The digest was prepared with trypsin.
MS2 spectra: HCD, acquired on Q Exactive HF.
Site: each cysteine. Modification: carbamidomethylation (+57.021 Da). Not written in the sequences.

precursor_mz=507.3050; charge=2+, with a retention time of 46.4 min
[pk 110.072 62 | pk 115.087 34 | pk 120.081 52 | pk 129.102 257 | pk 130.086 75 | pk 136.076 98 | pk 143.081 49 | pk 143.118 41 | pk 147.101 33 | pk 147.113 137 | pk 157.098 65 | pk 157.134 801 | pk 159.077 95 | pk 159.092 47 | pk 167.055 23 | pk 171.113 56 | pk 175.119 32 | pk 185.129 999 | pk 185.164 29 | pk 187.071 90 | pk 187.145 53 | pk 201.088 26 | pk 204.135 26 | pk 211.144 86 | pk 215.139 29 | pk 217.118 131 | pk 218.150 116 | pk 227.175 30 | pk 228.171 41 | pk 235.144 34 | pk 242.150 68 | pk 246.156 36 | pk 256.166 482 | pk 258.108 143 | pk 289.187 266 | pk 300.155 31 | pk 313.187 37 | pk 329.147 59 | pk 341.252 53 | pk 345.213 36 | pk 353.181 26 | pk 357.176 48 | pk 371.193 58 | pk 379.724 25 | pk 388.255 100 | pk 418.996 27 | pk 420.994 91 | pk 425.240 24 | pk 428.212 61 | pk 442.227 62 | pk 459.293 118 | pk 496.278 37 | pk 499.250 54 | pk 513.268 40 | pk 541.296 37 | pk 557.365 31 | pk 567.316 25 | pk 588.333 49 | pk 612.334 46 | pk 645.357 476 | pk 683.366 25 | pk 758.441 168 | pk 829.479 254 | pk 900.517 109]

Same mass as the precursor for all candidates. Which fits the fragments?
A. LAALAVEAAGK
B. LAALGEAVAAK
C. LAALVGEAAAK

Candidate B, LAALGEAVAAK.

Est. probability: 0.99
Peak annotations:
m/z 147.11: y1
m/z 218.15: y2
m/z 289.19: y3
m/z 388.26: y4
m/z 459.29: y5
m/z 588.33: y6
m/z 645.36: y7
m/z 758.44: y8
m/z 379.72: y8 2+
m/z 829.48: y9
m/z 900.52: y10
m/z 185.13: b2
m/z 256.17: b3
m/z 129.10: y1-H2O
m/z 130.09: y1-NH3
m/z 157.13: a2
m/z 228.17: a3
m/z 115.09: int. AA-CO
m/z 143.08: int. AA
m/z 143.12: int. LG-CO
m/z 159.08: int. GE-CO
m/z 171.11: int. LG
m/z 187.07: int. GE
m/z 201.09: int. EA
m/z 242.15: int. ALG
m/z 258.11: int. GEA
m/z 300.16: int. LGE
m/z 313.19: int. AALG
m/z 357.18: int. GEAV
m/z 371.19: int. ALGE